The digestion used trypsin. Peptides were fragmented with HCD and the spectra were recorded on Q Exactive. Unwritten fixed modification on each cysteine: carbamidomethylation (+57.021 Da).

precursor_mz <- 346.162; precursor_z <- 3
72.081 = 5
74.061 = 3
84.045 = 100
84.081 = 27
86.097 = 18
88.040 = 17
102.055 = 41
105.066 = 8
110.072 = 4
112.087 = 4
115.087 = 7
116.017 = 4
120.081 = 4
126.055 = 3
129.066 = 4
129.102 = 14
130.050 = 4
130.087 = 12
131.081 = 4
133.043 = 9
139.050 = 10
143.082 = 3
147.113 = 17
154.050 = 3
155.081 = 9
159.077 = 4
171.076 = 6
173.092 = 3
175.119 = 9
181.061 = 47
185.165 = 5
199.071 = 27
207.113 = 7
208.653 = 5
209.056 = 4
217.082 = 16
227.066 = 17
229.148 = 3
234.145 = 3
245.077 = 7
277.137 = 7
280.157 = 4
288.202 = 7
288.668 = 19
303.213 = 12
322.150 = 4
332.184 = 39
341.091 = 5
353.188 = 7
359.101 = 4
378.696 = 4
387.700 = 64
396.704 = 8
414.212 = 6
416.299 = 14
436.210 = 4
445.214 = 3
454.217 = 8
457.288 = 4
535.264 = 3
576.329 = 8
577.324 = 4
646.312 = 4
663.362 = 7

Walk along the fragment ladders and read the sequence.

The precursor m/z of 346.162 at charge 3+ translates to a neutral mass of 1035.464 Da.

y series, read from the C-terminus, starting from water plus a proton (19.018):
y1 147.113: +128.095 = K
y2 303.213: +156.100 = R
y3 416.299: +113.086 = L/I
y4 576.329: +160.030 = C(+57.02)
y5 663.362: +87.033 = S
Final y -> MH+: 373.11 = unidentified residues

Together the steps give <gap 373.11>SCLRK, with each open stretch written as its mass. Leu and Ile weigh the same, so both are written L.

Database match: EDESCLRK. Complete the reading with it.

The gap of 373.11 is EDE, calculated 373.112.
Calculated mass 1035.466 Da; observed 1035.464 Da.

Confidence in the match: very strong, 99%
Peak assignments:
ion	m/z
y1^2	74.061
imm. E-H2O	84.045
imm. K-NH3	84.081
imm. L/I	86.097
imm. D	88.040
a1	102.055
imm. R-NH3	112.087
y1-H2O	129.102
y1-NH3	130.087
imm. C(cam)	133.043
y1	147.113
y3^2	208.653
a2	217.082
b2-H2O	227.066
b2	245.077
y4-NH3^2	280.157
y4^2	288.668
y2	303.213
y5^2	332.184
y6-H2O^2	387.700
y6^2	396.704
y3	416.299
y7-H2O^2	445.214
y7^2	454.217
y4	576.329
y5	663.362